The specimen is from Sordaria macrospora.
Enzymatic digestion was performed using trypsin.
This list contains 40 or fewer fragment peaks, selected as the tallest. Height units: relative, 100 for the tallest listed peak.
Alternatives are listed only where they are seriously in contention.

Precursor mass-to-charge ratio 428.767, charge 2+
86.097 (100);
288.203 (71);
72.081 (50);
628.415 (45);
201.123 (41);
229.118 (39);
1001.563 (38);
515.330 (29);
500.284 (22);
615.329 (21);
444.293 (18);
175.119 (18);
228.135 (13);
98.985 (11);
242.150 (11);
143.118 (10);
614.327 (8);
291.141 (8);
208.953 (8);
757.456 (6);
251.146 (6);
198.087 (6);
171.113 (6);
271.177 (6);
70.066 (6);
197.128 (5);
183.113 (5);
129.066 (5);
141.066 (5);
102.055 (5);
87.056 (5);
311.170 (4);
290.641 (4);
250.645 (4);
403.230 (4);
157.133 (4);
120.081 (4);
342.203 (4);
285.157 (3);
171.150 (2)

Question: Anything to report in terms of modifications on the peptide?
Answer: No modification to report.

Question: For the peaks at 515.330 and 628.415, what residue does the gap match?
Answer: The spacing of 113.085 matches leucine or isoleucine (L/I), whose residue mass is 113.084.

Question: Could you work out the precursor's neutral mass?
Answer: Neutral mass = 2 × (m/z − 1.00728) = 855.519 Da.

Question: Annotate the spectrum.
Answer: 72.081 (immonium V) | 86.097 (immonium L/I) | 102.055 (immonium E) | 129.066 (internal-AG) | 175.119 (y1) | 201.123 (a2) | 228.135 (internal-AGV) | 229.118 (b2) | 242.150 (internal-LAG) | 271.177 (y2-NH3) | 288.203 (y2) | 342.203 (b3) | 444.293 (y4) | 515.330 (y5) | 628.415 (y6) | 757.456 (y7)

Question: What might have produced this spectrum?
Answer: VELAGVLR - high, 99%